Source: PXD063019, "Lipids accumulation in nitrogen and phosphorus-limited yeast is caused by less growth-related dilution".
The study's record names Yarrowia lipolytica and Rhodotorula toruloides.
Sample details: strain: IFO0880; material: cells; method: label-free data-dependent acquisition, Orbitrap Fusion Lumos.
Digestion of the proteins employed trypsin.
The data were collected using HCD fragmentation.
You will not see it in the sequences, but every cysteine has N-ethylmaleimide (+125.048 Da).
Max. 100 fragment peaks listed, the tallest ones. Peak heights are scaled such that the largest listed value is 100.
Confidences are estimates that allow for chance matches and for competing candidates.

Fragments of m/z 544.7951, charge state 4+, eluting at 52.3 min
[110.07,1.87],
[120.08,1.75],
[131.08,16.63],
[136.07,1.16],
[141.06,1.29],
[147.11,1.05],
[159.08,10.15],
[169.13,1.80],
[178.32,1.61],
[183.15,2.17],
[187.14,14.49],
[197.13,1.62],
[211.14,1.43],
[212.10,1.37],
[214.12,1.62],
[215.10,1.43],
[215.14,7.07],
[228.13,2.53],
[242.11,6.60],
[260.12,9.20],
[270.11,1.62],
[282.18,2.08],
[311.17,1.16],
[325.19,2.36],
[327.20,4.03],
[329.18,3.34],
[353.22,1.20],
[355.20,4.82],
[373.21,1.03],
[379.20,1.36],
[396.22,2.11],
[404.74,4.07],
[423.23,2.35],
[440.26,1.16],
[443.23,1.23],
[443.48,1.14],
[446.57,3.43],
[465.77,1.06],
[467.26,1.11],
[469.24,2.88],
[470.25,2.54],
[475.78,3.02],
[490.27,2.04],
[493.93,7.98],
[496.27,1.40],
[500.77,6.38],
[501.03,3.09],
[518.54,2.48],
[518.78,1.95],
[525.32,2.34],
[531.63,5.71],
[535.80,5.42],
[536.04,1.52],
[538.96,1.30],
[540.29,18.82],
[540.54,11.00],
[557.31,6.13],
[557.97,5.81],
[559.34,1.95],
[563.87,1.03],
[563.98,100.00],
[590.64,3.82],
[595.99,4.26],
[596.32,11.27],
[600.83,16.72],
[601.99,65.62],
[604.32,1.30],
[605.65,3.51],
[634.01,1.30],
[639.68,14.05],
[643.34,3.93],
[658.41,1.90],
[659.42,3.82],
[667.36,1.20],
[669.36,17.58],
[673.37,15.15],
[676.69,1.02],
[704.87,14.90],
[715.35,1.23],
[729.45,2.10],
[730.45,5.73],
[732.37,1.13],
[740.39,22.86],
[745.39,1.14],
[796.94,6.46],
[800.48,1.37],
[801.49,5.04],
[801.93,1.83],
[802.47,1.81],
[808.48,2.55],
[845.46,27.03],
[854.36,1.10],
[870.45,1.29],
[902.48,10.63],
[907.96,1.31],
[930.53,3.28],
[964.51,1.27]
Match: SATLNPLAAHSYAAPSVPRPR (confidence 0.99)
Chemical formula: C96H154N30O28
Calculated mass: 2175.1549 Da
Precursor error: -1.6 ppm
Intensity explained: 80%
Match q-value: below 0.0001
Measured neutral mass: 2175.151 Da
Specificity: one end was not made by the enzyme
Residues the ladder does not order: S1-A2, P15-V17, P18-R21
Peak labels:
- y4, 525.32
- y7, 808.48
- y7(2+), 404.74
- y8(2+), 440.26
- y9(2+), 475.78
- y10(2+), 557.31
- y11(2+), 600.83
- y12(2+), 669.36
- y12(3+), 446.57
- y13(2+), 704.87
- y13(3+), 470.25
- y14(2+), 740.39
- y14(3+), 493.93
- y15(2+), 796.94
- y15(3+), 531.63
- y16(2+), 845.46
- y16(3+), 563.98
- y17(2+), 902.48
- y17(3+), 601.99
- y18(3+), 639.68
- y19(3+), 673.37
- b2, 159.08
- b3, 260.12
- b4, 373.21
- y7-NH3(2+), 396.22
- b2-H2O, 141.06
- b3-H2O, 242.11
- b4-H2O, 355.20
- b5-H2O, 469.24
- a2, 131.08
- p-H2O(4+), 540.29
- p-NH3(4+), 540.54
- internal-VP-CO, 169.13
- internal-PL-CO, 183.15
- internal-TL-CO, 187.14
- internal-VP, 197.13
- internal-PL, 211.14
- internal-NP, 212.10
- internal-TL, 215.14
- internal-LN, 228.13
- internal-PLA, 282.18
- internal-TLN-H2O, 311.17
- internal-LNP, 325.19
- internal-TLN, 329.18
- internal-PLAA, 353.22
- internal-PLAAH, 490.27
- H immonium, 110.07
- Y immonium, 136.07